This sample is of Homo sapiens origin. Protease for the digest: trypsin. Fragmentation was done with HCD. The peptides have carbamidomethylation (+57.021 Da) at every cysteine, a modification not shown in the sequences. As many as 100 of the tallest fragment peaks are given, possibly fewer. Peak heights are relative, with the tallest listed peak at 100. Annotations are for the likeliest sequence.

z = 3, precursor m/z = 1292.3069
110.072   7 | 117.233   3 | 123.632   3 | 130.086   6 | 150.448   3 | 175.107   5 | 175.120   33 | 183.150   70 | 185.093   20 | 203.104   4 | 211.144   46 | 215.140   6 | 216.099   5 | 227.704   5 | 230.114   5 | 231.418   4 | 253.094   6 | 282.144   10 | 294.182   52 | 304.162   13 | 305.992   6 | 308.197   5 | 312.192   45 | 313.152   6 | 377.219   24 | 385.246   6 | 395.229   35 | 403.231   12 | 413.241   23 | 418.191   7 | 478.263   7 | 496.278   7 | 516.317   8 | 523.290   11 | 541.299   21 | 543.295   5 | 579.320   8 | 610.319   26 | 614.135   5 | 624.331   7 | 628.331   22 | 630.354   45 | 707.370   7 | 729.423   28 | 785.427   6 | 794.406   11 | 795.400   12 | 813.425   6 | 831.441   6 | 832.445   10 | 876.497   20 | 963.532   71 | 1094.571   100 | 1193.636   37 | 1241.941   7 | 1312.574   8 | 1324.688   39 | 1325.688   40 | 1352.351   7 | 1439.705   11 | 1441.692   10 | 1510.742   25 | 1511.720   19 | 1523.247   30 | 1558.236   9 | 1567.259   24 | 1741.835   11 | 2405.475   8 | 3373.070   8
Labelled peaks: 110.072 = immonium H, 175.107 = a(2), 175.120 = y(1), 183.150 = int. PL-CO, 185.093 = b(2)-H2O, 203.104 = b(2), 211.144 = int. PL, 215.140 = int. LT, 216.099 = int. QS, 230.114 = int. TQ, 253.094 = int. HD, 282.144 = b(3)-H2O, 294.182 = int. TPL-H2O, 304.162 = y(2), 308.197 = int. PPL, 312.192 = int. TPL, 313.152 = int. QSP, 385.246 = a(4), 395.229 = b(4)-H2O, 403.231 = y(3), 413.241 = b(4), 418.191 = int. TTQS, 496.278 = b(5)-H2O, 516.317 = y(4), 541.299 = int. PLTTQ, 628.331 = int. PLTTQS, 630.354 = y(5), 729.423 = y(6), 876.497 = y(7), 963.532 = y(8), 1094.571 = y(9), 1193.636 = y(10), 1324.688 = y(11), 1325.688 = y(11) iso1, 1439.705 = y(12), 1510.742 = y(13), 1523.247 = y(27)^2, 1558.236 = y(28)-NH3^2
Candidate: TTPLTTQSPPLASLHDTNFLNDADMVMSFVNLVER [very likely]
Elemental formula: C169H268N44O56S2
Calculated monoisotopic mass: 3873.8917 Da
Intensity explained: 77%
Bond coverage: 16 of 34
From protein: Bone morphogenetic protein 5 (BMP5, P22003)
Taxon: Homo sapiens
Observed mass: 3873.899 Da